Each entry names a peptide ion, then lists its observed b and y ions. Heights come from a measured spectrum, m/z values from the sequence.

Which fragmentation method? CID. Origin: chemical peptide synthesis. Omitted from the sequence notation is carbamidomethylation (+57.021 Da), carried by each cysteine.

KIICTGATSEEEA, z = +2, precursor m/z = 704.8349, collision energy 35
#1 219.098, 20 <y2>
#2 242.186, 20 <b2>
#3 337.189, 30 <b6 2+>
#4 348.140, 40 <y3>
#5 355.270, 180 <b3>
#6 477.183, 30 <y4>
#7 515.301, 120 <b4>
#8 531.268, 20 <b10 2+>
#9 564.215, 110 <y5>
#10 595.790, 120 <b11 2+>
#11 616.349, 130 <b5>
#12 660.311, 1000 <b12 2+>
#13 665.262, 150 <y6>
#14 673.370, 50 <b6>
#15 736.300, 30 <y7>
#16 744.407, 230 <b7>
#17 793.321, 90 <y8>
#18 845.455, 240 <b8>
#19 894.369, 120 <y9>
#20 932.487, 100 <b9>
#21 1054.399, 300 <y10>
#22 1061.530, 220 <b10>
#23 1167.483, 60 <y11>
#24 1190.572, 310 <b11>

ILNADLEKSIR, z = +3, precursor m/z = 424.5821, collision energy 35
#1 227.175, 100 <b2>
#2 373.232, 30 <y6 2+>
#3 466.264, 50 <y8 2+>
#4 523.285, 1000 <y9 2+>
#5 579.828, 360 <y10 2+>

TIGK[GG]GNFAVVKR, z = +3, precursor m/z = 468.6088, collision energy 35
#1 215.139, 70 <b2>
#2 402.282, 30 <y3>
#3 445.764, 80 <y8 2+>
#4 501.351, 30 <y4>
#5 514.298, 10 <b4>
#6 566.833, 40 <y9 2+>
#7 572.388, 20 <y5>
#8 595.344, 1000 <y10 2+>
#9 651.886, 20 <y11 2+>

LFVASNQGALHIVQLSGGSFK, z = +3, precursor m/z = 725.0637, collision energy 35
#1 261.160, 110 <b2>
#2 360.228, 60 <b3>
#3 431.265, 30 <b4>
#4 495.256, 70 <y5>
#5 569.804, 20 <b11 2+>
#6 582.288, 60 <y6>
#7 586.825, 20 <y11 2+>
#8 626.346, 40 <b12 2+>
#9 632.340, 90 <b6>
#10 643.367, 30 <y12 2+>
#11 675.880, 50 <b13 2+>
#12 678.885, 20 <y13 2+>
#13 695.372, 30 <y7>
#14 707.396, 150 <y14 2+>
#15 739.909, 20 <b14 2+>
#16 760.399, 10 <b7>
#17 771.425, 30 <y15 2+>
#18 796.451, 30 <b15 2+>
#19 817.420, 10 <b8>
#20 823.431, 60 <y8>
#21 828.447, 110 <y16 2+>
#22 839.967, 90 <b16 2+>
#23 871.963, 370 <y17 2+>
#24 907.481, 660 <y18 2+>
#25 922.499, 30 <y9>
#26 957.016, 1000 <y19 2+>
#27 1001.541, 10 <b10>
#28 1030.550, 20 <y20 2+>
#29 1035.583, 10 <y10>

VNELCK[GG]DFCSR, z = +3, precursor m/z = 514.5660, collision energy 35
#1 175.119, 20 <y1>
#2 214.119, 210 <b2>
#3 262.151, 100 <y2>
#4 285.129, 70 <y4 2+>
#5 343.161, 180 <b3>
#6 422.182, 430 <y3>
#7 429.711, 50 <b6 2+>
#8 456.245, 120 <b4>
#9 463.711, 460 <y6 2+>
#10 487.224, 300 <b7 2+>
#11 543.726, 530 <y7 2+>
#12 560.758, 60 <b8 2+>
#13 569.250, 330 <y4>
#14 600.268, 480 <y8 2+>
#15 616.276, 80 <b5>
#16 640.774, 10 <b9 2+>
#17 664.790, 760 <y9 2+>
#18 684.277, 300 <y5>
#19 721.811, 1000 <y10 2+>
#20 926.415, 20 <y6>
#21 973.441, 20 <b7>
#22 1086.446, 10 <y7>